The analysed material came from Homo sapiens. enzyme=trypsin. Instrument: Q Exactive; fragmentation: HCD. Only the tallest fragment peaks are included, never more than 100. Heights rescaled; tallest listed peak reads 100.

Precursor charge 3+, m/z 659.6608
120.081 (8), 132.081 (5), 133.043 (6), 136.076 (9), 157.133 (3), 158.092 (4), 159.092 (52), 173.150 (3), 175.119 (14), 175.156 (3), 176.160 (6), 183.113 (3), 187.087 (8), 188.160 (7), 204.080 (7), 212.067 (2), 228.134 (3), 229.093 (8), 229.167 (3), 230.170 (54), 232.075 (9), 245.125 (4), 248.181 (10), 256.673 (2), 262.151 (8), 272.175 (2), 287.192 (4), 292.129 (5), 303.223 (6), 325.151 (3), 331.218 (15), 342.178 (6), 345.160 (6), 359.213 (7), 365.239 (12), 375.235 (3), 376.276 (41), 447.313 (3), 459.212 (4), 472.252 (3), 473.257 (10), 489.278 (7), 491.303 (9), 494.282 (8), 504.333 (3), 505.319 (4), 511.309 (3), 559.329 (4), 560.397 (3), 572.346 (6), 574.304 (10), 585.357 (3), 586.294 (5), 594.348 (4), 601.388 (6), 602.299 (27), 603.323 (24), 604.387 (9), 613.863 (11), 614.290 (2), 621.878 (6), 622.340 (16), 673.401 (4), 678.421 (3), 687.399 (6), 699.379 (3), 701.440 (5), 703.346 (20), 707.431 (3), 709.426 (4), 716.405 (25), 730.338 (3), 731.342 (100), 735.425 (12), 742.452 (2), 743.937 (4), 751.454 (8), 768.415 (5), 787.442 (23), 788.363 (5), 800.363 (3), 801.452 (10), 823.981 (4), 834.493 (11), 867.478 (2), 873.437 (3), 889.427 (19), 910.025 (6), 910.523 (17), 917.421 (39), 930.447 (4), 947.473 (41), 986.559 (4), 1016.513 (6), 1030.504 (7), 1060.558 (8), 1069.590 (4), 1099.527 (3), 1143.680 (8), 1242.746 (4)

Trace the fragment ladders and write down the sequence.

The precursor is at m/z 659.6608, its charge is 3+, and its neutral mass is 1975.961 Da.

y ladder, starting at 19.018 for water plus a proton, read from the C-terminus:
y1 175.119: +156.101 = R
y2 262.151: +87.032 = S
y3 375.235: +113.084 = L/I
y4 489.278: +114.043 = N
y5 603.323: +114.045 = N
y6 716.405: +113.082 = L/I
y7 787.442: +71.037 = A
y8 947.473: +160.031 = C(+57.02)
y9 1060.558: +113.085 = L/I
The gap from the last y ion to the whole peptide (MH+) is 916.41, which corresponds to residues left unassigned

b fragments, read from the N-terminus, starting with one proton (1.007):
b1 359.213: +358.206 = E with the terminal +229.16
b2 473.257: +114.044 = N
b3 602.299: +129.042 = E
b4 731.342: +129.043 = E
b5 917.421: +186.079 = W
b6 1030.504: +113.083 = L/I

(+229.16)-ENEEWIC(+57.02)AINNISR is the matched peptide, and its calculated mass is 1975.962 Da. The ladders do not distinguish L from I.

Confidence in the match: 99%
Matched peaks:
- imm. C(cam), 133.043
- y1-NH3, 158.092
- imm. W, 159.092
- y1, 175.119
- internal-C(+57.02)A-CO, 204.080
- internal-IN, 228.134
- internal-NN, 229.093
- cleaved tag, 230.170
- internal-C(+57.02)A, 232.075
- y2-NH3, 245.125
- y2, 262.151
- a1, 331.218
- internal-INN, 342.178
- internal-IC(+57.02)A, 345.160
- b1, 359.213
- y3, 375.235
- y4-NH3, 472.252
- b2, 473.257
- y4, 489.278
- a3, 574.304
- y5-NH3, 586.294
- b3, 602.299
- y5, 603.323
- y6-NH3, 699.379
- a4, 703.346
- y6, 716.405
- b4, 731.342
- y7, 787.442
- a5, 889.427
- b5, 917.421
- y8-NH3, 930.447
- y8, 947.473
- b6, 1030.504
- y9, 1060.558
Further peaks fit a co-eluting peptide: (+229.16)-SIEVENDFLPVEK(+229.16) (3+), giving y1 376.276, y2 505.319, b3 559.329, y3 604.387, y4 701.440, b7 1016.513